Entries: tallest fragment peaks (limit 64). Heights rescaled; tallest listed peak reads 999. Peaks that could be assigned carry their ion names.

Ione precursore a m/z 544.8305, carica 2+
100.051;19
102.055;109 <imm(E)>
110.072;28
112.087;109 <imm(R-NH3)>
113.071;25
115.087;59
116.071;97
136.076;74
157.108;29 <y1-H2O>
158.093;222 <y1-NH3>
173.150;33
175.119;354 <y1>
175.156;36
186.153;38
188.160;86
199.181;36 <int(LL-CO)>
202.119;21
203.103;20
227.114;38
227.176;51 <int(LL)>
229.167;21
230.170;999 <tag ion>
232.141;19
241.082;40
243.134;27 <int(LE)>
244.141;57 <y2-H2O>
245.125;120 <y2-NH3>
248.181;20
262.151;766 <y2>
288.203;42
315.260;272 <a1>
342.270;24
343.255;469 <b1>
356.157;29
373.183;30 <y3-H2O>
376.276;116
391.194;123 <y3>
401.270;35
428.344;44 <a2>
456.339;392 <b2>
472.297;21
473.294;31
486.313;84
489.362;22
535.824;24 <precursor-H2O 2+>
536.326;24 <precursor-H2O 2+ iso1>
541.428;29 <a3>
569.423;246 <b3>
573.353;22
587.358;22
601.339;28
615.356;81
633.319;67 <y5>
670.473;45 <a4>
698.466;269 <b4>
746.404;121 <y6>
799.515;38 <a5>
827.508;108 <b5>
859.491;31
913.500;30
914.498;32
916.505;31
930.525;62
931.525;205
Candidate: [TMT6plex]-ILLEESR, probability 0.50; or [TMT6plex]-LLLEESR, probability 0.50
The I/L forms fit the peaks equally well.

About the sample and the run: Species sampled: Mus musculus. Conditions of this sample: strain: C57BL/6 background; material: tibialis anterior muscle; health: mixed: healthy and Duchenne muscular dystrophy models; multiplexed genotypes: wild type, mdx, mdx52 (3 mice each); fraction: IEF fraction 49. Proteins were proteolysed with trypsin. Setup: Q Exactive, HCD.